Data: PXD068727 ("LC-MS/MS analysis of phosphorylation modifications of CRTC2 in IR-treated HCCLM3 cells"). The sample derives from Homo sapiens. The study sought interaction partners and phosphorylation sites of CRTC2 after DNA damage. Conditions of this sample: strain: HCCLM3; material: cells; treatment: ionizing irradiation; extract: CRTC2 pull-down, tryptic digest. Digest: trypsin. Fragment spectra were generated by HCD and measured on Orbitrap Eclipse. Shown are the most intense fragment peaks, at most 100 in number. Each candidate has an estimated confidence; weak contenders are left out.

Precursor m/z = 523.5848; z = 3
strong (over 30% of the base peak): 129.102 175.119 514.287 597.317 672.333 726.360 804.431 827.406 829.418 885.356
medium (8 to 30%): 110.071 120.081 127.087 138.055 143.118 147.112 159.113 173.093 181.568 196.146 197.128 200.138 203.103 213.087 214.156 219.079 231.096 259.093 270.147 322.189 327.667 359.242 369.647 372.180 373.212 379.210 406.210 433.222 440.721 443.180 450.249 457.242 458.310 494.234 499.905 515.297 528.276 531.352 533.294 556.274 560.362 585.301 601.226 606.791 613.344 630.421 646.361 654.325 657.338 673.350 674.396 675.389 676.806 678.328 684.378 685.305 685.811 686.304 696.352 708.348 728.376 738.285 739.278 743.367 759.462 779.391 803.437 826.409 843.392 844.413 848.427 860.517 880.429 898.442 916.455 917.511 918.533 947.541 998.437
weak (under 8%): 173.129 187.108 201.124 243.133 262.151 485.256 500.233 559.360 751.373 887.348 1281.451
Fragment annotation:
y1+ +R 175.119
y2+ +F 322.189
y3+ +G 379.210
y4+ +C[Cysteinyl] 601.226
y5+ +H 738.285
y5++ 369.647
y6+ +F 885.356
y6++ 443.180
y7+ +I 998.437
y10++ +EEL 685.305
y11+++ +K 499.905
b2+ +AK 200.138
immonium H 110.071
immonium F 120.081
Call: AKEELIFHC[Cysteinyl]GFR
Chance of being right: 40%